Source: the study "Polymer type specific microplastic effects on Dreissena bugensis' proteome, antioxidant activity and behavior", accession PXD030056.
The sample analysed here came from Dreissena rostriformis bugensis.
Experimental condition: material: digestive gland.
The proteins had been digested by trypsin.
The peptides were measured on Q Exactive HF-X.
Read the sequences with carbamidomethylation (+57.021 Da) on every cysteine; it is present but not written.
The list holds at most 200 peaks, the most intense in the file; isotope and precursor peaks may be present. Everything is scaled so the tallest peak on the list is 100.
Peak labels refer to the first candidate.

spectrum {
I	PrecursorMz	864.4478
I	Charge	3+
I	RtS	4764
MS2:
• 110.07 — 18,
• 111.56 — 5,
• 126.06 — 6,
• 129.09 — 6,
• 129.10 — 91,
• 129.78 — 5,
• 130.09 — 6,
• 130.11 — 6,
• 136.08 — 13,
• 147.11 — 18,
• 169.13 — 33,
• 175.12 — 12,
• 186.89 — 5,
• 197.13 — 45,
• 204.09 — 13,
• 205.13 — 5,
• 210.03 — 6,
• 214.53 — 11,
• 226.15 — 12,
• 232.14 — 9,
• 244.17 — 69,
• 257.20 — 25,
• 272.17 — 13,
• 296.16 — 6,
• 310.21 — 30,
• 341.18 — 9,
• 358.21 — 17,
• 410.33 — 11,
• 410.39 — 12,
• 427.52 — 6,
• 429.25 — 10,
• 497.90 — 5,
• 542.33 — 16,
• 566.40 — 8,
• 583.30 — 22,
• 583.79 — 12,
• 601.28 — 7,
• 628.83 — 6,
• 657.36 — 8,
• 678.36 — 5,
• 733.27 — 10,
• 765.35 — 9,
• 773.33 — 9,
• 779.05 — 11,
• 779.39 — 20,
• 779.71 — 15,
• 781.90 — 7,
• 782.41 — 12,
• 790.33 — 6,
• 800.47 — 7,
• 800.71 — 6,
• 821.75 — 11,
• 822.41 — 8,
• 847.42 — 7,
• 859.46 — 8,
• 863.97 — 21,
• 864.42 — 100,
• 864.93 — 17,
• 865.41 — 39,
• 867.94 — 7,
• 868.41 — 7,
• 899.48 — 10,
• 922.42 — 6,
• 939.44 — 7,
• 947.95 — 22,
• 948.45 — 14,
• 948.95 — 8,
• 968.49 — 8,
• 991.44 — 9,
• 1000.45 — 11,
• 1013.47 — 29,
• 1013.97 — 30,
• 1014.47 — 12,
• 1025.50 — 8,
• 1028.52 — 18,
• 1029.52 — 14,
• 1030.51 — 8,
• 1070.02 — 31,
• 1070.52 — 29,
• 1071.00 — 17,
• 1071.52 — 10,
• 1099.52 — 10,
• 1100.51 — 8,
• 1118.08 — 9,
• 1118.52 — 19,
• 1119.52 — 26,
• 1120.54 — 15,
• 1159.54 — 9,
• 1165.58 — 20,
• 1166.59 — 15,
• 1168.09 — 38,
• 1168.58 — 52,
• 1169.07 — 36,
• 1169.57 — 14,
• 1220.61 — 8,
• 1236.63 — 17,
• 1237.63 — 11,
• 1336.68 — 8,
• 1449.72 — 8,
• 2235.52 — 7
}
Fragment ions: 147.11 y1; 244.17 y2; 358.21 y3; 429.25 y4; 542.33 y5; 657.36 y6; 899.48 y8; 1028.52 y9; 1165.58 y10; 583.30 y10(2+); 1236.63 y11; 1449.72 y13; 781.90 y14(2+); 867.94 y16(2+); 947.95 y17(2+); 1013.47 y18(2+); 1070.02 y19(2+); 1168.09 y21(2+); 779.05 y21(3+); 821.75 y22(3+); 257.20 b2; 129.10 b2(2+); 566.40 b5; 628.83 b11(2+); 678.36 b12(2+); 782.41 b14(2+); 1025.50 b18(2+); 130.09 y1-NH3; 226.15 y2-H2O; 341.18 y3-NH3; 939.44 y17-NH3(2+); 1159.54 y21-NH3(2+); 169.13 internal PV-CO; 197.13 internal PV; 310.21 internal PVI; 110.07 immonium H; 583.79 y10(2+) isotope; 779.39 y21(3+) isotope; 948.45 y17(2+) isotope; 948.95 y17(2+) 2nd isotope; 1013.97 y18(2+) isotope; 1014.47 y18(2+) 2nd isotope; 1029.52 y9 isotope; 1070.52 y19(2+) isotope; 1166.59 y10 isotope; 1168.58 y21(2+) isotope; 1237.63 y11 isotope
Best candidate: KKPVIMCGDLNVAHQ(+0.98)EIDIANPK [99%]
Mods: deamidation on Q15
Formula: C112H187N31O35S2
Theoretical neutral mass: 2590.3247 Da
Precursor mass error: -1.2 ppm
Intensity explained: 59%
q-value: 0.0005
From protein: DNA-(apurinic or apyrimidinic site) endonuclease (DPMN_041028, A0A9D4HVQ8)
Observed mass: 2590.322 Da